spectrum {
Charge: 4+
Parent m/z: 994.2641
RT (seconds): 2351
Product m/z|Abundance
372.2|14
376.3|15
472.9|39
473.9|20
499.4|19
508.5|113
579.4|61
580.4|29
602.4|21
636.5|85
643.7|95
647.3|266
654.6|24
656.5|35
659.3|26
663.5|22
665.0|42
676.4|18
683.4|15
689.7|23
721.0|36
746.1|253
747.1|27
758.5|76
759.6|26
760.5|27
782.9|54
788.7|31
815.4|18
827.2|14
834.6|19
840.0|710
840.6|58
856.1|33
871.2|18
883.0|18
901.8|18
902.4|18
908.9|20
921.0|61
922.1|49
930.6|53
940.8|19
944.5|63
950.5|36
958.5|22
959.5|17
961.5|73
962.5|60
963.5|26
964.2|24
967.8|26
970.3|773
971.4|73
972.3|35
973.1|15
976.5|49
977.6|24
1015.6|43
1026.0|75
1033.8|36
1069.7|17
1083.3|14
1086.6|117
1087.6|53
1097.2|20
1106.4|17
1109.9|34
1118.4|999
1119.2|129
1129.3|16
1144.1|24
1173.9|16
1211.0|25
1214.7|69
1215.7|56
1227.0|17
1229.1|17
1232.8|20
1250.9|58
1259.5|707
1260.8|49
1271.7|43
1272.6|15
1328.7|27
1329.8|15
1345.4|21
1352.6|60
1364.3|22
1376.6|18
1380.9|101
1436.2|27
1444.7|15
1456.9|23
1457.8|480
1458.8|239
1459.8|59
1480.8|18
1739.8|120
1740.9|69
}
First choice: (tmt)-AATEGVGEAAQGGEPGQPAQPPPQPHPPPPQQQHK(tmt) [0.99]
PTMs: a TMT 6/10/11-plex tag on the N-terminus and a TMT 6/10/11-plex tag on K35
Molecular formula: C168[13C]8H271N49[15N]2O54
Explained intensity: 68%
Bonds covered: 14 of 34
Organism: Homo sapiens
Measured neutral mass: 3973.027 Da
Residues whose order the peaks leave open: A1-E4, G7-E8, P15-Q17, P18-Q20, P21-Q24, P25-H26, P27-K35
Identified fragments: 508.5 b9++; 602.4 b4+; 636.5 b12++; 643.7 y9++; 659.3 b5+; 746.1 y18+++; 758.5 b6+; 759.6 b6+ M+1; 760.5 y11++; 840.0 y21+++; 944.5 b8+; 970.3 y15++; 1015.6 b9+; 1086.6 b10+; 1087.6 b10+ M+1; 1118.4 y18++; 1214.7 b11+; 1215.7 b11+ M+1; 1259.5 y21++; 1271.7 b12+; 1272.6 b12+ M+1; 1328.7 b13+; 1329.8 b13+ M+1; 1345.4 b26++; 1380.9 y24++; 1457.8 b14+; 1458.8 b14+ M+1; 1739.8 b17+; 1740.9 b17+ M+1

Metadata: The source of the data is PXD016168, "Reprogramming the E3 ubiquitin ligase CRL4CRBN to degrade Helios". Sampled organism(s): Homo sapiens. The sample: run type: fraction series; strain: Jurkat; material: cells; health: T-cell acute lymphoblastic leukemia cell line; time: 4 hours; tmt channels: vehicle (DMSO) x3, ALV1 1 µM, ALV2 1 µM; fraction: 12. Proteins were subjected to digestion with trypsin. Fragmentation by CID; spectra measured on Orbitrap Fusion Lumos. Expect fragment mass errors of up to 0.5 m/z.